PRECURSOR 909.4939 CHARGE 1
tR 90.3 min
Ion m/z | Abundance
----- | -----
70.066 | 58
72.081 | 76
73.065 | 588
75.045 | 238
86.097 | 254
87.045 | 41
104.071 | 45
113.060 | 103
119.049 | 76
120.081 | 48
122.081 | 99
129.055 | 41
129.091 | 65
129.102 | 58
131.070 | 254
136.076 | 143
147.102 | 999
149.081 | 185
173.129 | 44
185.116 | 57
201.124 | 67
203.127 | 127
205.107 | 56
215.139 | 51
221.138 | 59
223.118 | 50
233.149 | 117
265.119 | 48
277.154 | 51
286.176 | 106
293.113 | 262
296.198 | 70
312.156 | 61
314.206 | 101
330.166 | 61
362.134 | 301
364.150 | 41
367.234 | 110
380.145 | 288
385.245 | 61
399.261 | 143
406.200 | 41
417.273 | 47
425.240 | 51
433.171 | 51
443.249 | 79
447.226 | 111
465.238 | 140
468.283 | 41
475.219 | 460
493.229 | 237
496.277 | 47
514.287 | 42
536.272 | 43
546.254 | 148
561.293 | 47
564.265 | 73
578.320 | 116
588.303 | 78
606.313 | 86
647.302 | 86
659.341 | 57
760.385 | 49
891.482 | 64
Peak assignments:
y2	233.149
y4	417.273
b2	293.113
b3	380.145
b4	493.229
b5	606.313
y2-H2O	215.139
y3-H2O	286.176
y4-H2O	399.261
b4-H2O	475.219
b5-H2O	588.303
b6-H2O	659.341
b7-H2O	760.385
a2	265.119
a4	465.238
a5	578.320
precursor-H2O	891.482
internal-SII-H2O	296.198
internal-ESI-H2O	312.156
internal-SII	314.206
internal-ESI	330.166
internal-SIIA	385.245
internal-ESII	443.249
Imm-L/I	86.097
Imm-Y	136.076
Plausible peptides:
#1 YESIIATL, confident, 98%
Mods: none
Chemical formula: C42H68N8O14
Theoretical neutral mass: 908.4855 Da
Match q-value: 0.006
Source protein: AP-2 complex subunit beta (AP2B1, P63010)
Species: Homo sapiens
Neutral mass: 908.487 Da

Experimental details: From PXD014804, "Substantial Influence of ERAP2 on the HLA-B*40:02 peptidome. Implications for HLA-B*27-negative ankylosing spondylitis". The specimen is from Homo sapiens. Sample details: strain: HMy2.C1R transfected with HLA-B*40:02; material: B lymphoblastoid cells; extract: HLA class I-bound peptides (W6/32 immunoaffinity, acid elution). The workflow contained no protease digestion step. The instrument in this experiment was Q Exactive; ions were fragmented by HCD.